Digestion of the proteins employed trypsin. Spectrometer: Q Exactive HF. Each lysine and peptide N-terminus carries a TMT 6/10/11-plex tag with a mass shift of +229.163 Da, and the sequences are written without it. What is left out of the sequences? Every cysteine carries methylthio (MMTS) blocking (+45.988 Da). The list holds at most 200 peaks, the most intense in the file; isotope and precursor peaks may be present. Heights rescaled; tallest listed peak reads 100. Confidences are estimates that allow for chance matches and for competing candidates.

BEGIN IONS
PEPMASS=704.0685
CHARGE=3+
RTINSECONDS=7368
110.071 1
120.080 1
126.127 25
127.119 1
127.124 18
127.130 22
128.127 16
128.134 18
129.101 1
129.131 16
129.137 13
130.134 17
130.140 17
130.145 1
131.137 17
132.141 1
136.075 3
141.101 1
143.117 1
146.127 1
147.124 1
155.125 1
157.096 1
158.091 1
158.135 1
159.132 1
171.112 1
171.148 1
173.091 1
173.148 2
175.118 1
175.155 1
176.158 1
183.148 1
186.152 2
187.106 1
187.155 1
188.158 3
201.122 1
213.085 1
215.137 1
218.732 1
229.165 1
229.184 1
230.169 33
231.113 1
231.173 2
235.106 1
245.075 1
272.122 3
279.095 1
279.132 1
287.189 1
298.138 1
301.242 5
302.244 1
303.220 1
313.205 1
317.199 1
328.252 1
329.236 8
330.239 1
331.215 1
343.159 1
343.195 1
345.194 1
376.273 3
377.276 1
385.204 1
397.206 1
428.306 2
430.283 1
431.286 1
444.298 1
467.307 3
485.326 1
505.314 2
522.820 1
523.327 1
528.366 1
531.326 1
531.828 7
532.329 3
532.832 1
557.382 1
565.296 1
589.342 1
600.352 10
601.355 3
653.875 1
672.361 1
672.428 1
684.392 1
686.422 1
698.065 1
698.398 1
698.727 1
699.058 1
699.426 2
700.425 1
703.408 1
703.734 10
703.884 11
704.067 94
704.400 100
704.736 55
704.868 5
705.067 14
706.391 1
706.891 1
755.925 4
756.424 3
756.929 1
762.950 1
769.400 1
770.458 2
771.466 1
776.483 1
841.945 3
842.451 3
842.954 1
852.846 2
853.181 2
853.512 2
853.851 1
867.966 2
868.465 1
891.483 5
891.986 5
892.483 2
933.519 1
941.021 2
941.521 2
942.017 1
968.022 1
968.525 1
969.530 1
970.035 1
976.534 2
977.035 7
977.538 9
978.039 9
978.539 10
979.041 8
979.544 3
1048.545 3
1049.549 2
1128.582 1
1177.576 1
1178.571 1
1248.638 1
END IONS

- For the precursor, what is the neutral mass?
  It comes to 2109.184 Da, via (m/z − 1.00728) × 3.

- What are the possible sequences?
  * VVGDVAYDEAKEK (confident)

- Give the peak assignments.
  376.273 [y1+] | 505.314 [y2+] | 467.307 [y4++] | 531.828 [y5++] | 589.342 [y6++] | 706.391 [y8++] | 755.925 [y9++] | 841.945 [y11++] | 891.483 [y12++] | 329.236 [b1+] | 428.306 [b2+] | 485.326 [b3+] | 600.352 [b4+] | 699.426 [b5+] | 770.458 [b6+] | 933.519 [b7+] | 1048.545 [b8+] | 1177.576 [b9+] | 867.966 [b12++] | 522.820 [y5-H2O++] | 301.242 [a1+] | 698.065 [parent-H2O+++] | 704.067 [parent+++] | 129.101 [internal-VG-CO] | 143.117 [internal-VA-CO] | 157.096 [internal-VG] | 171.112 [internal-VA] | 235.106 [internal-AY] | 245.075 [internal-DE] | 272.122 [internal-VGD] | 279.095 [internal-YD] | 343.159 [internal-GDVA] | 136.075 [imm Y] | 230.169 [whole tag] | 126.127 [reporter ion] | 127.119 [reporter ion] | 127.124 [reporter ion] | 127.130 [reporter ion] | 128.127 [reporter ion] | 128.134 [reporter ion] | 129.131 [reporter ion] | 129.137 [reporter ion] | 130.134 [reporter ion] | 130.140 [reporter ion] | 130.145 [reporter ion] | 131.137 [reporter ion] | 132.141 [reporter ion isotope] | 231.173 [whole tag isotope] | 302.244 [a1+ isotope] | 330.239 [b1+ isotope] | 377.276 [y1+ isotope] | 523.327 [y5-H2O++ isotope] | 532.329 [y5++ isotope] | 532.832 [y5++ 2nd isotope] | 601.355 [b4+ isotope] | 698.398 [parent-H2O+++ isotope] | 698.727 [parent-H2O+++ 2nd isotope] | 699.058 [parent-H2O+++ 3rd isotope] | 700.425 [b5+ isotope] | 704.400 [parent+++ isotope] | 704.736 [parent+++ 2nd isotope] | 705.067 [parent+++ 3rd isotope] | 706.891 [y8++ isotope] | 756.424 [y9++ isotope] | 756.929 [y9++ 2nd isotope] | 771.466 [b6+ isotope] | 842.451 [y11++ isotope] | 842.954 [y11++ 2nd isotope] | 868.465 [b12++ isotope] | 891.986 [y12++ isotope] | 892.483 [y12++ 2nd isotope] | 1049.549 [b8+ isotope] | 1178.571 [b9+ isotope]

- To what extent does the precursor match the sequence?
  A theoretical m/z of 704.0715 puts the error at -4.2 ppm.

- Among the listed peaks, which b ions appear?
  b1, b2, b3, b4, b5, b6, b7, b8, b9 and b12.

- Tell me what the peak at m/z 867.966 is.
  The peak at m/z 867.966 comes from b12++, that is, the first 12 residues (VVGDVAYDEAKE), charge 2+.

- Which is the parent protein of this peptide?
  C-1-tetrahydrofolate synthase, cytoplasmic (Mthfd1, P27653, Rattus norvegicus), residues 252 to 264.